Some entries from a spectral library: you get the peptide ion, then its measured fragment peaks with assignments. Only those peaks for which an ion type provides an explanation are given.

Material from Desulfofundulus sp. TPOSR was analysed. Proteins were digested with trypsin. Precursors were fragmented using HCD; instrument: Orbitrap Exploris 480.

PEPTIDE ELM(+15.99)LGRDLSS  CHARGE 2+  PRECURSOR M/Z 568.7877
102.055 19 a1
106.050 21 y1
175.071 13 y2-H2O
193.083 30 y2
215.140 50 a2
243.135 18 b2
372.160 88 b3-H2O
390.172 13 b3
634.317 100 y6
747.403 99 y7
813.396 48 b7-H2O
830.442 24 y8-CH4SO
831.415 22 b7
894.435 48 y8
926.473 23 b8-H2O
How sure: very high

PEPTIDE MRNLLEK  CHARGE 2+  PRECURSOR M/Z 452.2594
101.108 3 K immonium
102.055 19 E immonium
104.053 12 M immonium
129.103 79 y1-H2O
130.087 46 y1-NH3
147.113 60 y1
243.132 3 int(LE)
258.145 46 b4++
271.123 7 b2-NH3
276.156 19 y2
288.149 5 b2
389.241 3 y3
402.193 14 b3
443.254 10 prec-H2O++
443.748 10 prec-NH3++
470.261 3 int(NLLE)
487.283 17 a4
497.318 6 int(RNLL)
498.246 5 b4-NH3
515.278 59 b4
600.367 34 a5
611.334 3 b5-NH3
616.364 4 y5
628.362 93 b5
729.410 39 a6
755.450 4 y6-NH3
757.406 100 b6
How sure: very high

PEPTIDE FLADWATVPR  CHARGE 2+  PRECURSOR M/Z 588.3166
120.081 58 F immonium
157.134 2 int(LA-CO)
159.092 6 W immonium
175.120 4 y1
185.130 2 int(LA)
201.125 1 int(TV)
233.166 74 a2
255.146 5 y2-NH3
258.125 1 int(WA)
261.161 34 b2
272.173 15 y2
300.156 4 int(LAD)
302.116 2 int(DW)
332.198 5 b3
356.696 1 y6-NH3++
365.209 1 y6++
371.242 5 y3
373.151 3 int(ADW)
444.192 2 int(ADWA)
447.225 5 b4
458.243 2 y8++
472.290 22 y4
525.321 1 y5-H2O
543.327 36 y5
579.312 1 prec-H2O++
633.303 1 b5
729.407 47 y6
826.426 1 y7-H2O
844.434 40 y7
897.460 4 y8-H2O
915.472 100 y8
1028.559 8 y9
How sure: very high

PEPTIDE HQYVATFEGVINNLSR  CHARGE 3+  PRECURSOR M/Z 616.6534
102.056 32 E immonium
110.072 23 H immonium
120.081 100 F immonium
136.077 17 Y immonium
173.129 8 int(LS-CO)
175.121 27 y1
201.125 13 int(LS)
228.137 15 int(IN)
262.153 8 y2
266.127 14 b2
277.121 12 int(FE)
489.284 12 y4
528.262 17 b4
585.313 16 y5-H2O
586.300 9 y5-NH3
599.293 27 b5
603.323 60 y5
682.338 39 b6-H2O
683.331 10 b6-NH3
700.341 29 b6
716.405 68 y6
815.477 12 y7
829.411 10 b7-H2O
847.421 13 b7
872.498 52 y8
1001.539 14 y9
1033.486 24 b9
How sure: very high

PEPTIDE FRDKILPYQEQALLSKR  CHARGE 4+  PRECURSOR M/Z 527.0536
101.071 22 Q immonium
120.081 40 F immonium
175.120 51 y1
303.215 100 y2
390.247 21 y3
444.915 10 y11+++
503.333 32 y4
547.304 11 b4
616.417 14 y5
618.342 10 y10++
645.848 11 b10++
660.389 12 b5
666.870 28 y11++
773.469 14 b6
How sure: very high